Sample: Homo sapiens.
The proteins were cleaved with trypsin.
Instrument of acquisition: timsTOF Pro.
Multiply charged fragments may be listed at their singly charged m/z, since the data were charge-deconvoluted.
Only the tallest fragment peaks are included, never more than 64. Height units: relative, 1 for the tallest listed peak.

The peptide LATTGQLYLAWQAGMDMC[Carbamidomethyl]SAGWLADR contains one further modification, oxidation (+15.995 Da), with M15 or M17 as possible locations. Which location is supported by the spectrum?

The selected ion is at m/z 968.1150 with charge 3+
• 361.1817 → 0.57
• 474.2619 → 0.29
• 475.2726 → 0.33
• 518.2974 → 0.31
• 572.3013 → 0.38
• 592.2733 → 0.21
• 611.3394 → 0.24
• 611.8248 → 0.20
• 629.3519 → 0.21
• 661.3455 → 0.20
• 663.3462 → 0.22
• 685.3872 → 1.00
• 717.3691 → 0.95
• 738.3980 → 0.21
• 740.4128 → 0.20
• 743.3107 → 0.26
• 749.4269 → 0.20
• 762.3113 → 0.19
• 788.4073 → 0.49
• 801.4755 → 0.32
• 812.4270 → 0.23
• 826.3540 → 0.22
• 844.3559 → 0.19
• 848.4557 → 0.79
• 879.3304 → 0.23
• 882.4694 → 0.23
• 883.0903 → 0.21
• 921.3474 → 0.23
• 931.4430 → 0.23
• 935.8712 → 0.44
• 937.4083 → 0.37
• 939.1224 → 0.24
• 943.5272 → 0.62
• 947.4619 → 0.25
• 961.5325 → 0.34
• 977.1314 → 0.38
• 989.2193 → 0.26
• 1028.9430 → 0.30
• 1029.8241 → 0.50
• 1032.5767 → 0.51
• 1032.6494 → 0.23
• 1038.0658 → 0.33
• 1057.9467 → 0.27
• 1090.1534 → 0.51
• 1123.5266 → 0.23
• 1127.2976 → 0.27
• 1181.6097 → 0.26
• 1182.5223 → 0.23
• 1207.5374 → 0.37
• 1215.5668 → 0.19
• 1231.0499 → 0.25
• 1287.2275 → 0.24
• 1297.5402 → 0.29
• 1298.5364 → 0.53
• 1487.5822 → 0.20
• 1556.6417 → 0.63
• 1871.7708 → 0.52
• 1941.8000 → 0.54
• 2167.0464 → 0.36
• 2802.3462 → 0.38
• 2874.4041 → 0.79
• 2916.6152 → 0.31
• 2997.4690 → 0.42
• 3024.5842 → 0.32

M17 carries the modification: LATTGQLYLAWQAGMDM[Oxidation]C[Carbamidomethyl]SAGWLADR. Fits M17, not M15: y10 at 1182.5223 and y11 at 1297.5402.

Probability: 98%
Marked peaks: 685.3872 is b7, 717.3691 is y6, 848.4557 is b8, 1556.6417 is y14, 943.5272 is b9-H2O, 361.1817 is y3, 1941.8000 is y17, 1032.5767 is b10, 788.4073 is y7, 935.8712 is y16++, 572.3013 is b6, 961.5325 is b9, 518.2974 is QLYL internal, 474.2619 is y4, 1297.5402 is y11, 743.3107 is y13++, 1182.5223 is y10